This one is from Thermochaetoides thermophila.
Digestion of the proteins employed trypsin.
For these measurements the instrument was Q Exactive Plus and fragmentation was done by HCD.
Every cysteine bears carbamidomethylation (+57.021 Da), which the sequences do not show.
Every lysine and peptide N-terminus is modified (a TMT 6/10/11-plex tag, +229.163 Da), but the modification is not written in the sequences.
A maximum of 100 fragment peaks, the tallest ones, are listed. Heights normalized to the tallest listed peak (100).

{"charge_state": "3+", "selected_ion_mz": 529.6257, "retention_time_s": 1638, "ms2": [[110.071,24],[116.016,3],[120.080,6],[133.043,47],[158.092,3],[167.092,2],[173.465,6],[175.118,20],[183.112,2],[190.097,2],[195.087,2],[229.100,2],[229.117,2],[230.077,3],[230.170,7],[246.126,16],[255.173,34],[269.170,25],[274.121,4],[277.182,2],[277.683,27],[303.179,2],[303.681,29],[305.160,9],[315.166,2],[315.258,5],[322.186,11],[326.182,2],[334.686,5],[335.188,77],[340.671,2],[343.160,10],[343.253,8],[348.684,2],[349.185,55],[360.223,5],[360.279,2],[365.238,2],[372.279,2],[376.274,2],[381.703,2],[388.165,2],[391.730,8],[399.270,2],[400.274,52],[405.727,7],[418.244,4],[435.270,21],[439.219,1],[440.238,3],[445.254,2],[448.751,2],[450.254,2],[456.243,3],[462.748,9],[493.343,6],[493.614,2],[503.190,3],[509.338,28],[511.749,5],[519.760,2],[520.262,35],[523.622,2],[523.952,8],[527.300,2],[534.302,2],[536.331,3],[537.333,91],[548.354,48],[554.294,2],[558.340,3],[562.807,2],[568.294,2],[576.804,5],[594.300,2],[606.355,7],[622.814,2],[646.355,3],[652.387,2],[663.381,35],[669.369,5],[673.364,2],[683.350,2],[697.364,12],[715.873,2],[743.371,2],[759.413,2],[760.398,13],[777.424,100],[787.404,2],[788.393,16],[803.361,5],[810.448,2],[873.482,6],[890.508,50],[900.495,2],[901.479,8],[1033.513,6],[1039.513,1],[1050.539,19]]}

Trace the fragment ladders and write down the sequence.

The precursor sits at m/z 529.6257 with charge 3+, so the neutral mass is 1585.855 Da.

y ions, from the C-terminus, starting at water plus a proton (19.018):
y1 175.118: +156.100 = R
y2 322.186: +147.068 = F
y3 435.270: +113.084 = L/I
y4 548.354: +113.084 = L/I
y5 663.381: +115.027 = D
y6 777.424: +114.043 = N
y7 890.508: +113.084 = L/I
y8 1050.539: +160.031 = C(+57.02)
How far from the last y ion to MH+? 536.32 = a stretch of undetermined residues

Take a proton (1.007) as the start and read the b series from the N-terminus:
b1 343.253: +342.246 = L/I with the terminal +229.16
b2 400.274: +57.021 = G
b3 537.333: +137.059 = H
b4 697.364: +160.031 = C(+57.02)
b5 810.448: +113.084 = L/I
b7 1039.513: +229.065 = a gap, perhaps D + N

We match the spectrum to IGHCLNDLLFR, calculated mass 1585.860 Da. The mass differences alone cannot distinguish L from I.

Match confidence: 99%
Labelled peaks: 110.071: imm. H; 120.080: imm. F; 133.043: imm. C(cam); 158.092: y1-NH3; 167.092: int. GH-CO; 175.118: y1; 195.087: int. GH; 229.117: int. DL; 230.077: int. ND; 230.170: whole tag; 246.126: int. CL-CO; 269.170: b3++; 274.121: int. CL; 305.160: y2-NH3; 315.258: a1; 322.186: y2; 343.160: int. LND; 343.253: b1; 349.185: b4++; 372.279: a2; 388.165: int. CLN; 400.274: b2; 405.727: b5++; 418.244: y3-NH3; 435.270: y3; 456.243: int. LNDL; 462.748: b6++; 503.190: int. CLND; 509.338: a3; 511.749: b7-NH3++; 520.262: b7++; 523.622: precursor-H2O+++; 523.952: precursor-NH3+++; 537.333: b3; 548.354: y4; 568.294: b8-NH3++; 576.804: b8++; 594.300: y9++; 622.814: y10++; 646.355: y5-NH3; 663.381: y5; 669.369: a4; 697.364: b4; 759.413: y6-H2O; 760.398: y6-NH3; 777.424: y6; 810.448: b5; 873.482: y7-NH3; 890.508: y7; 1033.513: y8-NH3; 1039.513: b7; 1050.539: y8